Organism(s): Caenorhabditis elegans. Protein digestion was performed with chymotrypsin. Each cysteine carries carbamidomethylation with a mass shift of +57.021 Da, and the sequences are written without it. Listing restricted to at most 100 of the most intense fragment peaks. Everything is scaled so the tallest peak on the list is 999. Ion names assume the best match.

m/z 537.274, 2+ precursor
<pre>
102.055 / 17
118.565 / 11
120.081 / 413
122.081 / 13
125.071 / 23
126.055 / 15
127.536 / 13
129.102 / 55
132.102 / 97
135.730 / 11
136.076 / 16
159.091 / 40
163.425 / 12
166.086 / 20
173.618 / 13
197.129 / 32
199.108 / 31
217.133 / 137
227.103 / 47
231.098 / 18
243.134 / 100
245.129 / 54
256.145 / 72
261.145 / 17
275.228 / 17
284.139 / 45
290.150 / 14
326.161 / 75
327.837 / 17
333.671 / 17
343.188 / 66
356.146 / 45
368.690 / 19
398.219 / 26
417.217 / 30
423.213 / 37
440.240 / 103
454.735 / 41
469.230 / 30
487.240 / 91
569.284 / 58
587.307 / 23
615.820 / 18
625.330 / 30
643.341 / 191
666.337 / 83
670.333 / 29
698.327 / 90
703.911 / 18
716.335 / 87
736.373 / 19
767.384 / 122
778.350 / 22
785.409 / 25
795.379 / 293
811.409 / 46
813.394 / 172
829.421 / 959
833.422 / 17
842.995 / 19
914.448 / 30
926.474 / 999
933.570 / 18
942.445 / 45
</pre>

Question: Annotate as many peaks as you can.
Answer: 132.102 = y1 +L, 261.145 = y2 +E, 487.240 = y4 +PE, 643.341 = y5 +R, 829.421 = y6 +W, 926.474 = y7 +P, 245.129 = b2 +FP, 587.307 = b4 +WR, 942.445 = b7 +PEE, 243.134 = y2-18, 469.230 = y4-18, 625.330 = y5-18, 811.409 = y6-18, 454.735 = y7-18^2, 217.133 = a2, 914.448 = a7, 199.108 = PE-28 internal, 227.103 = PE internal, 256.145 = PW-28 internal, 284.139 = PW internal, 343.188 = WR internal, 356.146 = PEE internal, 440.240 = PWR internal, 569.284 = WRPE internal, 666.337 = PWRPE internal, 795.379 = PWRPEE internal, 102.055 = imm E, 120.081 = imm F, 159.091 = imm W

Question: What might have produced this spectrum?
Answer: FPWRPEEL
Probability correct: 99%